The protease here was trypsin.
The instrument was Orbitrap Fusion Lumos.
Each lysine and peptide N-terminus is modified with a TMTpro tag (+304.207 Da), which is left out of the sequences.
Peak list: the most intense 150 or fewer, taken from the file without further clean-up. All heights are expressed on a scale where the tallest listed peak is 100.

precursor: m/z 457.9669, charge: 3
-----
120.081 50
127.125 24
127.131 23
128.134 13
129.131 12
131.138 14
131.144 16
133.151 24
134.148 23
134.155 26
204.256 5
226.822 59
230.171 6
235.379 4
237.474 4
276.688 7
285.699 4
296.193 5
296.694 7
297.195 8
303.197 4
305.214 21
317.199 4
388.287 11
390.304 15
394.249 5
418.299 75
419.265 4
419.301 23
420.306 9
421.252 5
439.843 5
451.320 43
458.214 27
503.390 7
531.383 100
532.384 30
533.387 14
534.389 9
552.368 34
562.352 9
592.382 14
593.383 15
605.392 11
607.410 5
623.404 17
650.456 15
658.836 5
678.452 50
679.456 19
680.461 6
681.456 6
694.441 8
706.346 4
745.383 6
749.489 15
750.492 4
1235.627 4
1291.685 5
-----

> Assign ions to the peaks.
mz,ion
451.320,y(1)
552.368,y(2)
276.688,y(2)(2+)
623.404,y(3)
694.441,y(4)
418.299,b(1)
531.383,b(2)
678.452,b(3)
749.489,b(4)
605.392,y(3)-H2O
303.197,y(3)-H2O(2+)
390.304,a(1)
503.390,a(2)
650.456,a(3)
120.081,Imm-F
305.214,tag ion
127.125,reporter
127.131,reporter
128.134,reporter
129.131,reporter
131.138,reporter
131.144,reporter
133.151,reporter
134.148,reporter
134.155,reporter
419.301,b(1) iso1
420.306,b(1) iso2
532.384,b(2) iso1
533.387,b(2) iso2
534.389,b(2) iso3
679.456,b(3) iso1
680.461,b(3) iso2
750.492,b(4) iso1

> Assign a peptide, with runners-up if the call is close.
- LLFAATK - firm

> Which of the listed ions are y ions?
y1, y2, y3 and y4.

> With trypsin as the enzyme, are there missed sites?
None were missed.

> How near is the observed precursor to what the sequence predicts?
The error is +0.4 ppm, given a calculated m/z of 457.9667.